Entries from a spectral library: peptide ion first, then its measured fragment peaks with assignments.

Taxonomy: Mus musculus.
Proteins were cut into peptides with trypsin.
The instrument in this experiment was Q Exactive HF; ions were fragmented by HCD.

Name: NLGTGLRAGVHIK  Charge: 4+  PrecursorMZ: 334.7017
101.071 4
104.053 11
110.072 100 H immonium
113.071 21
117.102 24
120.081 37
129.103 51 y1-H2O+
130.087 34 y1-NH3+
131.082 23
136.076 10
138.092 3
141.103 16
143.118 3
147.113 54 y1+
155.118 17
159.077 15
166.087 8
175.119 3
183.113 21
199.131 14 y3++
200.139 56 a2+
203.122 3
209.104 28
211.107 13 b2-NH3+
213.980 4
214.004 4
221.624 4
223.154 3
228.134 23 b2+
234.099 3
234.145 11
248.114 3
251.104 4
251.150 11
251.643 4
260.196 23 y2+
262.152 4
276.649 11
277.141 16
285.654 7
291.122 6
298.529 4 y8+++
304.184 12 y6-NH3++
304.436 8
305.182 16
308.687 100
308.938 76
311.182 3
314.937 3
317.536 18 y9+++
317.668 22
326.188 59
326.440 58
332.205 15
338.854 4
345.213 8
346.203 28
351.217 14 y10+++
364.223 15
365.193 9 int(AGVH)
368.552 3
368.707 3
375.235 11
387.232 7
390.746 4 y7++
396.729 3
397.258 10 y3+
402.237 3
402.744 9
403.713 12
411.243 4
411.749 7
416.233 11
418.244 8
424.232 9
436.764 8
439.249 8
442.242 56
447.288 11 y8++
453.250 4
453.746 7
475.799 75 y9++
481.781 3
486.774 3
502.277 3
512.262 3
522.275 3
526.332 4
530.274 8
535.258 3
541.275 3
552.290 10
553.273 22
554.344 10
554.833 12 y11++
570.298 28
660.371 3
691.402 16
804.487 3
806.416 3
Est. probability: 99%